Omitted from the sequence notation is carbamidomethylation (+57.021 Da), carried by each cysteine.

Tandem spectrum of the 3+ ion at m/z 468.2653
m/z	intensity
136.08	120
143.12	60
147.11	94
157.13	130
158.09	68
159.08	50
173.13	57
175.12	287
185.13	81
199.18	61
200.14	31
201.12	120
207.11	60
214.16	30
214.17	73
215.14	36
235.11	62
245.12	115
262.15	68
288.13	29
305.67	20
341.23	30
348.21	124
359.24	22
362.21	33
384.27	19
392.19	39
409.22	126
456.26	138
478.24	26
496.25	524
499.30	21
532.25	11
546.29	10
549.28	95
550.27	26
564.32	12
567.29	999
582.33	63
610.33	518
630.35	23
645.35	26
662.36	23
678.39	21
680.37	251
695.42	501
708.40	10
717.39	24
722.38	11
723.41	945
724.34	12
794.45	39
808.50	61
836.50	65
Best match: IRPENIIYQTR
Certainty: 99%
Mods: none
Elemental formula: C62H103N19O18
Precursor error: +0.9 ppm
Source protein: Titin (TTN, Q8WZ42)
Organism: Homo sapiens
Precursor neutral mass: 1401.774 Da
Peak labels:
136.08	120	Y immonium
143.12	60	?
147.11	94	?
157.13	130	?
158.09	68	y1-NH3
159.08	50	?
173.13	57	?
175.12	287	y1
185.13	81	?
199.18	61	?
200.14	31	?
201.12	120	?
207.11	60	?
214.16	30	?
214.17	73	?
215.14	36	?
235.11	62	?
245.12	115	?
262.15	68	?
288.13	29	?
305.67	20	b5(2+)
341.23	30	?
348.21	124	?
359.24	22	?
362.21	33	b6(2+)
384.27	19	?
392.19	39	?
409.22	126	?
456.26	138	?
478.24	26	?
496.25	524	?
499.30	21	?
532.25	11	?
546.29	10	?
549.28	95	y4-H2O
550.27	26	?
564.32	12	?
567.29	999	y4
582.33	63	a5
610.33	518	b5
630.35	23	?
645.35	26	y10(2+)
662.36	23	y5-H2O
678.39	21	?
680.37	251	y5
695.42	501	a6
708.40	10	?
717.39	24	?
722.38	11	?
723.41	945	b6
724.34	12	?
794.45	39	?
808.50	61	a7
836.50	65	b7

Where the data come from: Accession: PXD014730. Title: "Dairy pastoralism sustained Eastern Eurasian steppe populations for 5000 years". Taxonomy: Homo sapiens. Conditions of this sample: material: dental calculus; extract: demineralized, SP3 protein extraction. Protein digestion was performed with trypsin. Instrument: Q Exactive.